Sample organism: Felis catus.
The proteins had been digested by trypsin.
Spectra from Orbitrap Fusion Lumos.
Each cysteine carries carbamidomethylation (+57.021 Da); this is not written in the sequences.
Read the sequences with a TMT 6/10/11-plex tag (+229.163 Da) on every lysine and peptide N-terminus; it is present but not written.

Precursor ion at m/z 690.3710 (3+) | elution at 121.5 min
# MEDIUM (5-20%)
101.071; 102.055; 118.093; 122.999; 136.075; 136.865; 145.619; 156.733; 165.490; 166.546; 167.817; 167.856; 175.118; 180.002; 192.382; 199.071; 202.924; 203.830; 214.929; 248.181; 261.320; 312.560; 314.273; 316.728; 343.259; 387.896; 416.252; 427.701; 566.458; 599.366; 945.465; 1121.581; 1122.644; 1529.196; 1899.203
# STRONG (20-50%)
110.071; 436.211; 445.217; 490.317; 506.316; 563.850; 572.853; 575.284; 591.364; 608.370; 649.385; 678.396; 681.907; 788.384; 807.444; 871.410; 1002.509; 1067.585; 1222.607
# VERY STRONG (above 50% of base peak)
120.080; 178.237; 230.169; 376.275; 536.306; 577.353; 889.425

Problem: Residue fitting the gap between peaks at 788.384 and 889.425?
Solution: The observed gap, 101.041, agrees with the residue mass of threonine (T), 101.048.

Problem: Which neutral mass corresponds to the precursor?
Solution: 2068.091 Da, found by subtracting 1.00728 from the m/z and multiplying the difference by 3.

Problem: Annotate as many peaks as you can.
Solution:
  102.055 immonium E
  120.080 immonium F
  230.169 intact tag
  376.275 y1
  490.317 y2
  591.364 y3
  678.396 y4
  788.384 b5
  807.444 y5
  871.410 b6-H2O
  889.425 b6
  1002.509 b7
  1067.585 y7

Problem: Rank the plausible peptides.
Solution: MSPNETLFLESTNK
Posterior probability: 99%

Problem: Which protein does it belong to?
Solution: Ras-related GTP-binding protein (RRAGD, A0ABI7XNM9), residues 105 to 118 (shared; other genes: 1).

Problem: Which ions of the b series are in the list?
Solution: b5, b6 and b7.

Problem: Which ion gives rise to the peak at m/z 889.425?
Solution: The ion b6 accounts for m/z 889.425: the first 6 residues (MSPNET), charge 1+.